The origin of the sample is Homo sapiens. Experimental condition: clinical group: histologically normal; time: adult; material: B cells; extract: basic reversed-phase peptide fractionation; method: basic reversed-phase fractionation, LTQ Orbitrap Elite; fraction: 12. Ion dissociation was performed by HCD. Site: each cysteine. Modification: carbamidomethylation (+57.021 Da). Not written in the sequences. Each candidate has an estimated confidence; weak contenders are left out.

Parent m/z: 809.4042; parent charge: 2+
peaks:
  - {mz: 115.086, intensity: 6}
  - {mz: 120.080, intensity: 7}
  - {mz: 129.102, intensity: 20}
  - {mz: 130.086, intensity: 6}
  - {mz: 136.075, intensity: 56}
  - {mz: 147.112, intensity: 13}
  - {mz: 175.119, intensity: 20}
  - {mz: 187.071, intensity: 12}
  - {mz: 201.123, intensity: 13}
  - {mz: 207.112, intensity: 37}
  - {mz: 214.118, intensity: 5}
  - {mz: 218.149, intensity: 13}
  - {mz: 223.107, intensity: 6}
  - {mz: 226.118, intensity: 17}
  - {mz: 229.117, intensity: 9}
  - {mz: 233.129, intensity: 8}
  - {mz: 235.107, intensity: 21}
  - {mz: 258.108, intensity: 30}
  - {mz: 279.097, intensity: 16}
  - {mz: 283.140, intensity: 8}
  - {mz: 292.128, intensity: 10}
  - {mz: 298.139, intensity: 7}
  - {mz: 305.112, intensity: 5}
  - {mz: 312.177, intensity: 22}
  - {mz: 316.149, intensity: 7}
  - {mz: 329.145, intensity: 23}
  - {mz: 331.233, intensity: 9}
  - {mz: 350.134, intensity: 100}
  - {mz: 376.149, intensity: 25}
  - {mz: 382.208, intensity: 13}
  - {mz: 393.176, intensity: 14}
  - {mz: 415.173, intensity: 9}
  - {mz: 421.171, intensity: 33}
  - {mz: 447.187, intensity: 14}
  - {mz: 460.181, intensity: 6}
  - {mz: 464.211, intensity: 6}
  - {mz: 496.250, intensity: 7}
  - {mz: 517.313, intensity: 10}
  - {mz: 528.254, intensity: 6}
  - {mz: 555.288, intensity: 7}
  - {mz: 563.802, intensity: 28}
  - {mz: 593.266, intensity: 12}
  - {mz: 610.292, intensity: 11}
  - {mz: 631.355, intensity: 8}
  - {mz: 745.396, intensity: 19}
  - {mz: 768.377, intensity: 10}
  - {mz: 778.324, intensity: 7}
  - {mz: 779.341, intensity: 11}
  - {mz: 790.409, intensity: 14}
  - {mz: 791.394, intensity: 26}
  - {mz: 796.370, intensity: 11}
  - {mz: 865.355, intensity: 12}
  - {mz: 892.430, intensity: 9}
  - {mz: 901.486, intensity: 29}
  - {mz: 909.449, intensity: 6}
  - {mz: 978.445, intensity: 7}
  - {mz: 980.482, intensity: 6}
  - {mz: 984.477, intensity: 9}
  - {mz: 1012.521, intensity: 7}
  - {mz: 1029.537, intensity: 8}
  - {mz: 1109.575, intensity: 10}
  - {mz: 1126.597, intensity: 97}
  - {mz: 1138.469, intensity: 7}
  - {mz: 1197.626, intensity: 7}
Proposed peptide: AYDAAPQGVNNWLAK [very high]
Modifications: none | Molecular formula: C73H108N20O22 | Explained intensity: 68% | Taxon: Homo sapiens | Stretches of unproven order: A1-Y2, G8-V9
Assignments:
129.102	y1-18
130.086	y1-17
136.075	Imm-Y
147.112	y1
187.071	int(DA)
201.123	y2-17
207.112	a2
214.118	int(VN)
218.149	y2
226.118	int(PQ)
235.107	b2
258.108	int(DAA)
279.097	int(YD)
283.140	int(PQG)
331.233	y3
350.134	b3
382.208	int(PQGV)
393.176	a4
415.173	int(NNW)
421.171	b4
496.250	int(PQGVN)
517.313	y4
528.254	int(NNWL)
555.288	y10-17^2+
563.802	y10^2+
610.292	int(PQGVNN)
631.355	y5
745.396	y6
901.486	y8
1012.521	y9-17
1029.537	y9
1109.575	y10-17
1126.597	y10
1197.626	y11